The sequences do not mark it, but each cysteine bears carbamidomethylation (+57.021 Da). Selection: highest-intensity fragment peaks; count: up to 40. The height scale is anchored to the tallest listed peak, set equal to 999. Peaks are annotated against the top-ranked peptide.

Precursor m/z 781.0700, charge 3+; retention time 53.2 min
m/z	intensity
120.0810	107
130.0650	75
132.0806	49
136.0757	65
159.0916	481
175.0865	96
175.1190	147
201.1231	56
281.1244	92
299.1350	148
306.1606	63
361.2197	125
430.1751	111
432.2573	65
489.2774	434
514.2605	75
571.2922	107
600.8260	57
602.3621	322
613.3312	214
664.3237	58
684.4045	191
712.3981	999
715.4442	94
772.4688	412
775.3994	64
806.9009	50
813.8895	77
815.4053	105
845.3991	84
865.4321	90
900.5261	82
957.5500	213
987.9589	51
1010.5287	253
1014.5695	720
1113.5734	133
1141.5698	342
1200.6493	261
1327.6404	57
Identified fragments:
175.1190 → y1
361.2197 → y3
432.2573 → y4
489.2774 → y5
602.3621 → y6
715.4442 → y7
772.4688 → y8
900.5261 → y9
957.5500 → y10
1014.5695 → y11
1200.6493 → y12
600.8260 → y12++
815.4053 → y16++
514.2605 → b4
613.3312 → b5
712.3981 → b6
1010.5287 → b9
1141.5698 → b10
571.2922 → b10++
1327.6404 → b11
664.3237 → b11++
813.8895 → b15++
806.9009 → y16-NH3++
684.4045 → a6
1113.5734 → a10
775.3994 → precursor-NH3+++
281.1244 → int PSN-H2O
299.1350 → int PSN
430.1751 → int PSNM
159.0916 → Imm-W
Putative peptide: REVEVVPSNMWGGQGLLGASVR (confidence 99%)
PTMs: none
Chemical formula: C101H165N31O31S
Mass error: -5.4 ppm
Share of listed intensity explained: 90%
Protein: Golgi reassembly-stacking protein 1 (GORASP1, Q9BQQ3)
Taxon: Homo sapiens
Precursor neutral mass: 2340.188 Da
Order not shown by the fragments: R1-E4, P7-N9, S20-V21

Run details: Taxon: Homo sapiens. The data were collected using HCD fragmentation.